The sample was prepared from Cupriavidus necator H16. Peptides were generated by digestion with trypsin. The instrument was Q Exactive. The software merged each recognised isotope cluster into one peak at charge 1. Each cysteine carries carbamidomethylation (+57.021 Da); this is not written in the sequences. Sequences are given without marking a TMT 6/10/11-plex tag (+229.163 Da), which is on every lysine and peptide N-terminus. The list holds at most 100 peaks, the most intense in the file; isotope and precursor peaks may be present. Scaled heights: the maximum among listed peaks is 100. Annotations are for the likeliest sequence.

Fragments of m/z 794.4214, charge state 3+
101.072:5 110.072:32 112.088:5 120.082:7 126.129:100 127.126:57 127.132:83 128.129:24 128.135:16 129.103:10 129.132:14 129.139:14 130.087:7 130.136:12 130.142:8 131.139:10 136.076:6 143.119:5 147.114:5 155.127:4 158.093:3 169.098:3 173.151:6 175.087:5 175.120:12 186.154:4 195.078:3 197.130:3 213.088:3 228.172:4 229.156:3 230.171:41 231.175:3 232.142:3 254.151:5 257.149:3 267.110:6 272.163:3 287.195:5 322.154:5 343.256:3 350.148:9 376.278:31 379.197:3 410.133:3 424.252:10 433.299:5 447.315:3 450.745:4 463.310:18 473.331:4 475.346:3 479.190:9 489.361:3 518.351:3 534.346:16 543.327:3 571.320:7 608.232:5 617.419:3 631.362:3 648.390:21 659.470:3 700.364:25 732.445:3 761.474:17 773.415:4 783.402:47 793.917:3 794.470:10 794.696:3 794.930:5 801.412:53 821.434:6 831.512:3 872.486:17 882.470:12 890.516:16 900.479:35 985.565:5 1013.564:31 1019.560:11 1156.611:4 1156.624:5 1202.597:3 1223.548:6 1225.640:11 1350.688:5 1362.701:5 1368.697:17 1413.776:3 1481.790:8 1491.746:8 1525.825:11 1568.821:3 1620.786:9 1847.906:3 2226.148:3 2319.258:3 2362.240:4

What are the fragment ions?
376.278: y1+ +K, 463.310: y2+ +S, 534.346: y3+ +A, 648.390: y4+ +N, 761.474: y5+ +L, 890.516: y6+ +E, 1019.560: y7+ +E, 1156.611: y8+ +H, 1368.697: y10+ +PD, 1481.790: y11+ +I, 287.195: b1+ +G, 424.252: b2+ +H, 571.320: b3+ +F, 700.364: b4+ +E, 801.412: b5+ +T, 900.479: b6+ +V, 450.745: b6++, 1013.564: b7+ +I, 1225.640: b9+ +PD, 1362.701: b10+ +H, 1491.746: b11+ +E, 1620.786: b12+ +E, 1847.906: b14+ +LN, 631.362: y4-NH3+, 1350.688: y10-H2O+, 783.402: b5-H2O+, 882.470: b6-H2O+, 543.327: a3+, 773.415: a5+, 872.486: a6+, 985.565: a7+, 213.088: internal PD, 267.110: internal HE, 350.148: internal PDH, 479.190: internal PDHE, 608.232: internal PDHEE, 110.072: imm H, 120.082: imm F, 230.171: whole tag, 126.129: reporter ion, 127.126: reporter ion, 127.132: reporter ion, 128.129: reporter ion, 128.135: reporter ion, 129.132: reporter ion, 129.139: reporter ion, 130.136: reporter ion, 130.142: reporter ion, 131.139: reporter ion, 231.175: whole tag isotope

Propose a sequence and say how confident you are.
GHFETVIPDHEELNASK - 99%

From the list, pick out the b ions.
b1, b2, b3, b4, b5, b6, b7, b9, b10, b11, b12 and b14.